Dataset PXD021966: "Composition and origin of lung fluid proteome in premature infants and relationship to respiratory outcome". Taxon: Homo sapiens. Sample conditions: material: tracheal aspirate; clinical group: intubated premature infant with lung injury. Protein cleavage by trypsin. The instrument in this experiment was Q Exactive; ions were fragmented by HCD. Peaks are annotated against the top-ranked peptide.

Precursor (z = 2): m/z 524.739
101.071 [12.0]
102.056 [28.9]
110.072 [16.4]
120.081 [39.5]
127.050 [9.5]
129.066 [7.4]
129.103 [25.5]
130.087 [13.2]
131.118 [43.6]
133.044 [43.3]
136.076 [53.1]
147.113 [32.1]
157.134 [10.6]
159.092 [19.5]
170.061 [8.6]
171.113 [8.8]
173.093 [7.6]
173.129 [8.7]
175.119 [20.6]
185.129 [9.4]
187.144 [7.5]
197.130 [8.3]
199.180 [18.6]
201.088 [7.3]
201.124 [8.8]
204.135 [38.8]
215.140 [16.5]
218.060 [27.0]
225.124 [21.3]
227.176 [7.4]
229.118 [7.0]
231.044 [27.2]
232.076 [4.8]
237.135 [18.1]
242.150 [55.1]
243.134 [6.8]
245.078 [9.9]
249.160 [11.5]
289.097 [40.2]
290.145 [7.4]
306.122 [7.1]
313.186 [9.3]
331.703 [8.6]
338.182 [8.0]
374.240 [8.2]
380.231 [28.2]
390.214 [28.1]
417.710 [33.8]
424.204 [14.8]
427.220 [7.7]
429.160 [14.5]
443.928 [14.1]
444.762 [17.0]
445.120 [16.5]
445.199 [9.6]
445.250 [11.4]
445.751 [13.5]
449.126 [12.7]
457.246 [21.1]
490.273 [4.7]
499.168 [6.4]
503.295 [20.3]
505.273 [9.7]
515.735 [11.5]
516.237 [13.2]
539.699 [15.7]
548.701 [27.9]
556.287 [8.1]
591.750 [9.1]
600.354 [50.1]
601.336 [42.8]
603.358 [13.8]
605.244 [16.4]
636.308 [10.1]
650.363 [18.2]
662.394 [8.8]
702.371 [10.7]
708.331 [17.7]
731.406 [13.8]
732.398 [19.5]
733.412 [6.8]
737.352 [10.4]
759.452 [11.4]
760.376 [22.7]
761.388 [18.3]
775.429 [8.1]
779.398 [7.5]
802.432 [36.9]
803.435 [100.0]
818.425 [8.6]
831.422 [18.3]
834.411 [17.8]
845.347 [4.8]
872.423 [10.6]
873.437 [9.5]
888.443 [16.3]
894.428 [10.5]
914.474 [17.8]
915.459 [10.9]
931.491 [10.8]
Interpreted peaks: y1 +K = 147.113, y2 +G = 204.135, y3 +W = 390.214, y4 +L = 503.295, y5 +P = 600.354, y6 +C(cam) = 760.376, y7 +A = 831.422, y8 +G = 888.443, b2 +C(cam)G = 218.060, b3 +A = 289.097, b4 +C(cam) = 449.126, b7 +PLW = 845.347, y1-H2O = 129.103, y1-NH3 = 130.087, a1 = 133.044, p-H2O++ = 515.735, W immonium = 159.092, p-H2O++ M+1 = 516.237
What it could be:
1. C(cam)GAC(cam)PLWGK: 99%
Modifications: carbamidomethylation on C1 and carbamidomethylation on C4
Chemical formula: C45H69N13O12S2
Backbone bonds with an ion: 8 of 8
Taxon: Homo sapiens
Observed mass: 1047.463 Da